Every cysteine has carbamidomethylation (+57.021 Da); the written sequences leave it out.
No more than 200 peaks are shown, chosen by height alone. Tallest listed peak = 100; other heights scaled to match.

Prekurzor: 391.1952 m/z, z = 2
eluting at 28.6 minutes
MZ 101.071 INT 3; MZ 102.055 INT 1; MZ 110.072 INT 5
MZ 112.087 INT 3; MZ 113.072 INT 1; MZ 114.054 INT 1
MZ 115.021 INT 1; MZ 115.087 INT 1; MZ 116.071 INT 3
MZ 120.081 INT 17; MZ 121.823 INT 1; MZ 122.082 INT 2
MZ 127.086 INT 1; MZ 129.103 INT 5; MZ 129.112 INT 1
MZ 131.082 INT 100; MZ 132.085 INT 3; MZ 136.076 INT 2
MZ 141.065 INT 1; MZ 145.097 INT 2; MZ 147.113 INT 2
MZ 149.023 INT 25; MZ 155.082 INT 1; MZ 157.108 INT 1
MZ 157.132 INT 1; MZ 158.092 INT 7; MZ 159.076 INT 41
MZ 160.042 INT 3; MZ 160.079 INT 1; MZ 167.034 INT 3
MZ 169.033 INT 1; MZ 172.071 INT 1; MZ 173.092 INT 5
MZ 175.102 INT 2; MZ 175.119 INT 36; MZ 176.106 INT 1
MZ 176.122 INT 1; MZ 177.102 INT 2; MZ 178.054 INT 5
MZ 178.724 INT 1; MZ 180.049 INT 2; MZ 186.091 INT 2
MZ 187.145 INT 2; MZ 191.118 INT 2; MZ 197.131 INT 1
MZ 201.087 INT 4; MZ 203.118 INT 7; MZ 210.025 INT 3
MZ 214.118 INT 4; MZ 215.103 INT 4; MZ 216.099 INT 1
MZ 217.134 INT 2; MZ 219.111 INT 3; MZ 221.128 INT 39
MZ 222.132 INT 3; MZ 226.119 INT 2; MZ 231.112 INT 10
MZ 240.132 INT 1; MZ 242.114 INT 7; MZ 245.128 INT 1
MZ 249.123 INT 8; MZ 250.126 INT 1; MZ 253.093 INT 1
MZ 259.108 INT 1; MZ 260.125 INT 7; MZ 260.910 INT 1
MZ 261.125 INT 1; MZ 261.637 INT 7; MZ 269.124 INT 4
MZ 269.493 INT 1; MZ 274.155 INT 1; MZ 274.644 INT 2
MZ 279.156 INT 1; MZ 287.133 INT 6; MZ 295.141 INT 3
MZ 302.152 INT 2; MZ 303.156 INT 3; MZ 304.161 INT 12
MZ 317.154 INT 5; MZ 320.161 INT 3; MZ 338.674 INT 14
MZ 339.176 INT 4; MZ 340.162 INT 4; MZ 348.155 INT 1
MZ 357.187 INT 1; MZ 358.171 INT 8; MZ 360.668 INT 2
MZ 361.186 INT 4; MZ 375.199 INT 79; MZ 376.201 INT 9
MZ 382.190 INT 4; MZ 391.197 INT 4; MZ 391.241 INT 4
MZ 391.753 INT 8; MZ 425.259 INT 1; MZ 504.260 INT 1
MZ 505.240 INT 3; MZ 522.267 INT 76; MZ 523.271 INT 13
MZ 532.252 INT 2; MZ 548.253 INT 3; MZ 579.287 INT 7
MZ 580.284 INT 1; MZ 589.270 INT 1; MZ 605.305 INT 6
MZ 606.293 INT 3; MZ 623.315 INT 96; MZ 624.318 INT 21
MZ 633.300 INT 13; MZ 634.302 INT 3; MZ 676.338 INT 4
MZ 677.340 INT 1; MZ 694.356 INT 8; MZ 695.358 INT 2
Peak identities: {"102.055": "immonium E", "112.087": "immonium R-NH3", "120.081": "immonium F", "129.112": "immonium R", "131.082": "a2", "132.085": "a2 isotope", "141.065": "b2-H2O", "145.097": "internal-AT-CO", "155.082": "internal-AT-H2O", "157.108": "y1-H2O", "158.092": "y1-NH3", "159.076": "b2", "160.079": "b2 isotope", "173.092": "internal-AT", "175.119": "y1", "176.122": "y1 isotope", "191.118": "internal-FA-CO", "201.087": "internal-AE", "219.111": "internal-FA", "221.128": "internal-TF-CO", "222.132": "internal-TF-CO isotope", "231.112": "internal-TF-H2O", "242.114": "b3-H2O", "249.123": "internal-TF", "250.126": "internal-TF isotope", "260.125": "b3", "261.125": "b3 isotope", "261.637": "y4^2+", "287.133": "y2-NH3", "302.152": "internal-ATF-H2O", "303.156": "y5-H2O^2+", "304.161": "y2", "320.161": "internal-ATF", "338.674": "y6-H2O^2+", "339.176": "y6-H2O^2+ isotope", "348.155": "internal-FAE", "357.187": "y3-H2O", "358.171": "y3-NH3", "375.199": "y3", "376.201": "y3 isotope", "382.190": "parent-H2O^2+", "391.197": "parent^2+", "504.260": "y4-H2O", "505.240": "y4-NH3", "522.267": "y4", "523.271": "y4 isotope", "605.305": "y5-H2O", "606.293": "y5-NH3", "623.315": "y5", "624.318": "y5 isotope", "676.338": "y6-H2O", "677.340": "y6-H2O isotope", "694.356": "y6", "695.358": "y6 isotope"}
Candidate: SATFAER
Estimated probability: 0.99
Formula: C33H52N10O12
Theoretical neutral mass: 780.3766 Da
Explained intensity: 79%
Cleavages seen: 6 of 6
Observed mass: 780.376 Da

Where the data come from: Cleavage enzyme: trypsin. Instrument = Q Exactive; fragmentation = HCD.